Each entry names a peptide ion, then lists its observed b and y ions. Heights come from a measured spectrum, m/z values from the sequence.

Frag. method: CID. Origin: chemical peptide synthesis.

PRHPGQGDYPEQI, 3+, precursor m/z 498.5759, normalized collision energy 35
196.11 1 b3(2+)
254.16 1 b2
260.16 6 y2
273.15 1 b5(2+)
337.18 2 b6(2+)
365.69 1 b7(2+)
389.20 1 y3
391.22 2 b3
423.20 11 b8(2+)
486.26 5 y4
488.27 1 b4
504.74 28 b9(2+)
545.29 1 b5
553.26 6 b10(2+)
617.78 51 b11(2+)
649.32 2 y5
673.35 6 b6
681.81 100 b12(2+)
764.35 1 y6
821.37 1 y7
845.40 1 b8
949.43 1 y8
1008.46 1 b9
1103.50 1 y10
1105.52 1 b10
1234.56 1 b11

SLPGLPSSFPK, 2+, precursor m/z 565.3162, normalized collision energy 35
201.12 1 b2
244.17 1 y2
298.18 1 b3
355.20 1 b4
388.22 1 y7(2+)
391.23 1 y3
416.73 1 y8(2+)
465.26 100 y9(2+)
468.28 3 b5
478.27 1 y4
521.80 1 y10(2+)
652.37 1 b7
662.35 5 y6
739.40 1 b8
775.43 1 y7
832.46 1 y8
886.47 1 b9
929.51 5 y9
983.52 1 b10

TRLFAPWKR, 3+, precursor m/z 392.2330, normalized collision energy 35
152.11 1 y2(2+)
175.12 10 y1
186.12 1 b3(2+)
258.16 4 b2
259.66 2 b4(2+)
293.68 100 y4(2+)
295.18 3 b5(2+)
303.21 15 y2
329.20 11 y5(2+)
343.70 5 b6(2+)
371.24 7 b3
402.73 1 y6(2+)
459.27 4 y7(2+)
489.29 31 y3
518.31 24 b4
537.32 1 y8(2+)
586.35 45 y4
589.35 54 b5
657.38 2 y5
686.40 1 b6
804.45 1 y6
872.48 1 b7
917.54 1 y7
1000.57 1 b8

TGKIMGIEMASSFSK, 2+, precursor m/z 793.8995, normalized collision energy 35
234.14 1 y2
287.17 12 b3
351.20 1 b7(2+)
379.18 1 y7(2+)
381.21 5 y3
400.26 31 b4
415.73 3 b8(2+)
443.70 6 y8(2+)
468.25 11 y4
481.25 2 b9(2+)
500.24 3 y9(2+)
516.76 4 b10(2+)
528.76 1 y10(2+)
531.30 34 b5
555.28 22 y5
560.28 2 b11(2+)
588.32 15 b6
594.28 2 y11(2+)
626.31 14 y6
650.82 3 y12(2+)
677.33 3 b13(2+)
701.40 49 b7
714.86 17 y13(2+)
720.85 24 b14(2+)
743.38 8 y14(2+)
757.35 35 y7
830.44 12 b8
886.40 50 y8
961.48 10 b9
999.48 23 y9
1032.52 11 b10
1056.50 84 y10
1119.55 5 b11
1187.54 100 y11
1206.59 2 b12
1300.63 40 y12
1353.65 5 b13
1428.72 1 y13
1440.69 3 b14

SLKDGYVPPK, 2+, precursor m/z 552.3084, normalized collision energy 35
201.12 3 b2
244.17 17 y2
251.14 1 b5(2+)
302.18 1 y5(2+)
329.22 3 b3
341.22 100 y3
382.20 1 b7(2+)
388.20 1 y7(2+)
430.73 1 b8(2+)
440.29 5 y4
444.25 16 b4
452.25 73 y8(2+)
479.26 2 b9(2+)
501.27 2 b5
508.79 6 y9(2+)
603.35 2 y5
660.37 20 y6
664.33 4 b6
763.40 57 b7
775.40 42 y7
860.45 8 b8
903.49 22 y8
957.50 2 b9

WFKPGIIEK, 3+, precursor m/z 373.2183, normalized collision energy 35
147.11 7 y1
195.12 3 y3(2+)
251.67 2 y4(2+)
276.16 11 y2
308.67 1 b5(2+)
328.70 16 y6(2+)
334.15 3 b2
365.21 3 b6(2+)
389.24 13 y3
392.75 18 y7(2+)
421.75 2 b7(2+)
462.25 1 b3
466.28 100 y8(2+)
486.27 17 b8(2+)
502.32 1 y4
559.30 1 b4
559.34 1 y5
616.32 1 b5
656.40 25 y6
729.41 1 b6
842.49 1 b7

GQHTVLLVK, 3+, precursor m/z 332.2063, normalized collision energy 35
123.59 1 y2(2+)
147.11 17 y1
162.08 1 b3(2+)
180.14 10 y3(2+)
186.09 14 b2
236.68 60 y4(2+)
246.18 29 y2
262.13 50 b5(2+)
286.21 1 y5(2+)
318.68 46 b6(2+)
323.15 26 b3
336.74 1 y6(2+)
359.27 100 y3
375.22 16 b7(2+)
405.27 23 y7(2+)
424.19 5 b4
424.75 6 b8(2+)
469.30 4 y8(2+)
472.35 93 y4
523.26 22 b5
571.42 2 y5
636.35 6 b6
672.47 1 y6
749.43 1 b7

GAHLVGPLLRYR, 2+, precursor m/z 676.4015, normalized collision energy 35
266.12 90 b3
268.15 2 b6(2+)
338.18 17 y2
373.22 1 b8(2+)
379.21 89 b4
409.26 2 y6(2+)
437.77 6 y7(2+)
478.28 74 b5
487.30 17 y8(2+)
494.28 9 y3
535.30 39 b6
543.84 26 y9(2+)
589.35 5 b11(2+)
607.37 5 y4
612.37 71 y10(2+)
632.35 9 b7
647.89 20 y11(2+)
720.45 2 y5
745.44 7 b8
817.50 52 y6
858.52 66 b9
874.53 100 y7
973.59 60 y8
1014.62 23 b10
1086.68 16 y9
1177.68 29 b11
1223.74 2 y10

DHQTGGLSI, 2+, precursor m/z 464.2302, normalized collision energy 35
132.10 2 y1
219.13 56 y2
241.60 1 b4(2+)
253.09 2 b2
270.11 1 b5(2+)
332.22 4 y3
355.17 2 b7(2+)
381.15 7 b3
398.68 63 b8(2+)
406.72 1 y8(2+)
446.26 44 y5
482.20 6 b4
539.22 4 b5
547.31 2 y6
596.24 6 b6
675.37 1 y7
709.33 100 b7
796.36 59 b8
812.43 1 y8

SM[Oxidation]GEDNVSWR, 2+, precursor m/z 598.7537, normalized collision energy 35
175.12 3 y1
235.07 14 b2
292.10 3 b3
331.17 1 y5(2+)
361.20 22 y2
421.14 8 b4
448.23 83 y3
453.21 2 y7(2+)
481.72 3 y8(2+)
536.17 16 b5
547.30 16 y4
555.24 15 y9(2+)
650.21 6 b6
661.34 25 y5
749.28 29 b7
776.37 29 y6
836.31 10 b8
905.41 10 y7
962.43 100 y8
1022.39 4 b9

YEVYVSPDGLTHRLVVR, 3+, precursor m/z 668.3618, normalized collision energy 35
187.13 1 y3(2+)
274.19 1 y2
293.11 23 b2
373.26 1 y3
390.25 1 y6(2+)
392.18 12 b3
440.78 1 y7(2+)
486.34 1 y4
525.83 17 y9(2+)
555.24 7 b4
583.34 3 y10(2+)
631.87 18 y11(2+)
642.44 3 y5
654.31 13 b5
675.39 23 y12(2+)
681.32 1 b12(2+)
724.92 49 y13(2+)
741.35 3 b6
759.37 2 b13(2+)
779.50 1 y6
806.45 88 y14(2+)
815.91 1 b14(2+)
838.40 1 b7
855.99 100 y15(2+)
865.45 1 b15(2+)
880.55 1 y7
920.51 3 y16(2+)
953.43 1 b8
993.63 1 y8
1010.45 1 b9
1050.65 1 y9
1123.53 1 b10
1262.73 1 y11
1361.64 1 b12
1729.89 1 b15